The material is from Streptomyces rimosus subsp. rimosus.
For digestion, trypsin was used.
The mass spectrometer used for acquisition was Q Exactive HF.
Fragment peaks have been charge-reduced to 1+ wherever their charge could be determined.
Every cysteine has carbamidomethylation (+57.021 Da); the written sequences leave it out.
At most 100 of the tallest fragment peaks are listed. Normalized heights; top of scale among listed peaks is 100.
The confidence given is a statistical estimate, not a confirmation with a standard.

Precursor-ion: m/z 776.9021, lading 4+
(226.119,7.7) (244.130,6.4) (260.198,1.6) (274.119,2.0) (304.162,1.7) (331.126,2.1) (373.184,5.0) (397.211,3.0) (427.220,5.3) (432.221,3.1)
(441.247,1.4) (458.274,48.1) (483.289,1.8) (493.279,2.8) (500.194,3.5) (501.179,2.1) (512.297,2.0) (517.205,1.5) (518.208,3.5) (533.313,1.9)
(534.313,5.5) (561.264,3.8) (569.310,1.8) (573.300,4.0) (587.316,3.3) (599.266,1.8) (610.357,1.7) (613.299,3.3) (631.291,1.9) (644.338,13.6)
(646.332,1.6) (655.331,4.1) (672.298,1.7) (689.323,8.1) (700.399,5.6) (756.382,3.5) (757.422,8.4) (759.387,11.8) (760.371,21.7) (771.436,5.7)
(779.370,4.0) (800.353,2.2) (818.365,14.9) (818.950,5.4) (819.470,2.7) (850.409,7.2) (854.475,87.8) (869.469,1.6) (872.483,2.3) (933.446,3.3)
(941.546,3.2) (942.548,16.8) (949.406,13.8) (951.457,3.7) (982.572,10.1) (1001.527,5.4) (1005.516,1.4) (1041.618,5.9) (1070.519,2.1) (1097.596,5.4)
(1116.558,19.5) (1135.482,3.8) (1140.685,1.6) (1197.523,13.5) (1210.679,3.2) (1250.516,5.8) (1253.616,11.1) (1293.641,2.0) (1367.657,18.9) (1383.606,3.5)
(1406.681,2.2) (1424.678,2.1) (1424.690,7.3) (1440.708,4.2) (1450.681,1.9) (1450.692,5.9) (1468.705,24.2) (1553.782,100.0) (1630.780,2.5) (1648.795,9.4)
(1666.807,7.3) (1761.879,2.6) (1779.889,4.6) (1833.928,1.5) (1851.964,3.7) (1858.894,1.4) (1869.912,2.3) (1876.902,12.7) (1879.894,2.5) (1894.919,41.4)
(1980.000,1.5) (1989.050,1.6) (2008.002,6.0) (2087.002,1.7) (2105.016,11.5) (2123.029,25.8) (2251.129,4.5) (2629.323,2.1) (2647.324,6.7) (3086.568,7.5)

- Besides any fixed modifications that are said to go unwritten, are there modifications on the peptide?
  No, none.

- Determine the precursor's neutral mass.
  In daltons, 3103.579, from (m/z − 1.00728) × 4.

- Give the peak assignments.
    458.274 y_4
  573.300 y_5 +D
  644.338 y_6 +A
  757.422 y_7 +I
  854.475 y_8 +P
  982.572 y_9 +K
  1097.596 y_10 +D
  1210.679 y_11 +I
  818.950 y_15++
  869.469 y_16++ +T
  1989.050 y_18 +HN
  373.184 b_3 +RTD
  587.316 b_5 +LT
  700.399 b_6 +I
  771.436 b_7 +A
  872.483 b_8 +T
  1001.527 b_9 +E
  1116.558 b_10 +D
  1253.616 b_11 +H
  1367.657 b_12 +N
  1468.705 b_13 +T
  1666.807 b_15 +PT
  1779.889 b_16 +L
  1894.919 b_17 +D
  2008.002 b_18 +I
  2123.029 b_19 +D
  2251.129 b_20 +K
  2647.324 b_24
  441.247 y_4-NH3
  569.310 b_5-H2O
  1450.692 b_13-H2O
  1648.795 b_15-H2O
  1761.879 b_16-H2O
  1876.902 b_17-H2O
  2105.016 b_19-H2O
  2629.323 b_24-H2O
  1440.708 a_13
  1980.000 a_18
  244.130 int. DK
  397.211 int. PIAD
  427.220 int. PTLD
  655.331 int. PTLDID

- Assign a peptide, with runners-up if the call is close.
  RTDLTIATEDHNTPTLDIDKPIADPVSR (0.99)

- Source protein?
  3-isopropylmalate dehydratase large subunit (leuC2, A0ABY3YYR6), residues 53 to 80.

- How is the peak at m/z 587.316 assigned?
  m/z 587.316 is b_5: the first 5 residues (RTDLT), charge 1+.

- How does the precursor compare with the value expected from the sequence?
  theoretical_mz=776.9019; error=+0.2 ppm.

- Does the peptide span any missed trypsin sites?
  After R1; 1 in total.